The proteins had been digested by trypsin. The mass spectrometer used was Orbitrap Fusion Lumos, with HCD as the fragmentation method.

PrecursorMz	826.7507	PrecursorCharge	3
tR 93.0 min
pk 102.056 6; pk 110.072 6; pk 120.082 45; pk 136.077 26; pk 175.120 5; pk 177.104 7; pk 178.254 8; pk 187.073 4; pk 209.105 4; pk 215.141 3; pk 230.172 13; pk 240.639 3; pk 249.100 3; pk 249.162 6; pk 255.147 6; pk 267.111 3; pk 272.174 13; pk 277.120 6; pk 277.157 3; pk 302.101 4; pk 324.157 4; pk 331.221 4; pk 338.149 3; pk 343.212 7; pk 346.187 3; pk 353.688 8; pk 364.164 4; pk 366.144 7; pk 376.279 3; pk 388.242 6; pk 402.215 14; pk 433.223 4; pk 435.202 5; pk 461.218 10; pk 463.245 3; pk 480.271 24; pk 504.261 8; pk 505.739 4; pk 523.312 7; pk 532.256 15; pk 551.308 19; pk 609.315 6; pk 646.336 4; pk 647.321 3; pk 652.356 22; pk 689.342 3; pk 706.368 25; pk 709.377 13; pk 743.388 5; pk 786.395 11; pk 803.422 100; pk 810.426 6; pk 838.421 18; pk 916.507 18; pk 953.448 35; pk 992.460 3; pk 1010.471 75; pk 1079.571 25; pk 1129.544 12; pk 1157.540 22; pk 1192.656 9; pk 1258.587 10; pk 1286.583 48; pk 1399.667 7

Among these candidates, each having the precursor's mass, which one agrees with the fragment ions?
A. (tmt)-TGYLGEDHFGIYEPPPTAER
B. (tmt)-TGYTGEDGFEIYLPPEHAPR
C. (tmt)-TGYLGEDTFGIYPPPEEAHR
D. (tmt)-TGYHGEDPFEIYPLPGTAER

B, that is, (tmt)-TGYTGEDGFEIYLPPEHAPR.

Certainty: 99%
What each peak is: {"102.056": "imm. E", "110.072": "imm. H", "120.082": "imm. F", "136.077": "imm. Y", "175.120": "y1", "187.073": "int(GE)", "209.105": "int(HA)", "230.172": "intact tag", "240.639": "y4++", "249.100": "int(EH-H2O)", "249.162": "int(IY-CO)", "255.147": "y2-NH3", "267.111": "int(EH)", "272.174": "y2", "277.120": "int(FE)", "277.157": "int(IY)", "302.101": "int(GED)", "324.157": "int(PPE)", "331.221": "b1", "338.149": "int(EHA)", "343.212": "y3", "353.688": "y6++", "364.164": "int(PEH)", "388.242": "b2", "402.215": "y7++", "435.202": "int(PEHA)", "461.218": "int(PPEH)", "463.245": "y4-NH3", "480.271": "y4", "523.312": "a3", "532.256": "int(PPEHA)", "551.308": "b3", "609.315": "y5", "652.356": "b4", "689.342": "y6-NH3", "706.368": "y6", "709.377": "b5", "786.395": "y7-NH3", "803.422": "y7", "810.426": "a6", "838.421": "b6", "916.507": "y8", "953.448": "b7", "992.460": "b8-H2O", "1010.471": "b8", "1079.571": "y9", "1129.544": "a9", "1157.540": "b9", "1192.656": "y10", "1258.587": "a10", "1286.583": "b10", "1399.667": "b11"}